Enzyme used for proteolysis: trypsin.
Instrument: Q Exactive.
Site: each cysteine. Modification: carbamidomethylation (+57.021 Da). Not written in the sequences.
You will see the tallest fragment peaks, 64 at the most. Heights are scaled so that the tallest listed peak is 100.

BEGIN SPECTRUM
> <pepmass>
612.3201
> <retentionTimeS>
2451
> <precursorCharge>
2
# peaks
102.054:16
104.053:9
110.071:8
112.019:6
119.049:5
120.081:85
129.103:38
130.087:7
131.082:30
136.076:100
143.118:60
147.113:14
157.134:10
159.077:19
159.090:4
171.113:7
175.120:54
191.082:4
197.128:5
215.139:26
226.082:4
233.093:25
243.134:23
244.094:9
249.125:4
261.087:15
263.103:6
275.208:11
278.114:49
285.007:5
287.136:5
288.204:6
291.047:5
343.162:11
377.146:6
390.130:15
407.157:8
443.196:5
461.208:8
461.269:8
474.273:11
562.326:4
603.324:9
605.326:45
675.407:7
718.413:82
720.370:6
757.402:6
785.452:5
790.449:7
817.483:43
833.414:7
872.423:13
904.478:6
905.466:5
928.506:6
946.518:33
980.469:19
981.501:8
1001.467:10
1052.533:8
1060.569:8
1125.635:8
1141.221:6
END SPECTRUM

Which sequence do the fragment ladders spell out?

Precursor m/z 612.3201, charge 2+, neutral mass 1222.626 Da.

y ladder as read from the C-terminus, with water plus a proton (19.018) as the base:
y1 175.120: +156.102 = R
y? 605.326: +430.206 = residues not identified by this step
y? 718.413: +113.087 = L/I
y? 817.483: +99.070 = V
y? 946.518: +129.035 = E
y? 1060.569: +114.051 = N
Subtract the last y ion from the whole peptide (MH+): 163.06 = Y

b series read N-terminus first; origin at a proton (1.007):
b2 278.114: +277.107 = a mass that would fit N + Y
b3 407.157: +129.043 = E

From these steps alone: YNEVL[430.206 Da]R. L = Leu or Ile.

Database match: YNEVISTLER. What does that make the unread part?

STLE accounts for the 430.206 gap (calc. 430.206).
Total: 1222.619 Da calculated, 1222.626 Da from the precursor.

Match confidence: 99%
Annotation: {"immonium E": 102.05, "immonium Y": 136.08, "y1": 175.12, "internal TL-H2O": 197.13, "internal TL": 215.14, "internal NE-H2O": 226.08, "internal LE": 243.13, "internal NE": 244.09, "b2-NH3": 261.09, "b2": 278.11, "y2-NH3": 287.14, "internal NEV": 343.16, "b3-NH3": 390.13, "b3": 407.16, "y5": 605.33, "y6": 718.41, "y7": 817.48, "y8-H2O": 928.51, "y8": 946.52, "y9": 1060.57}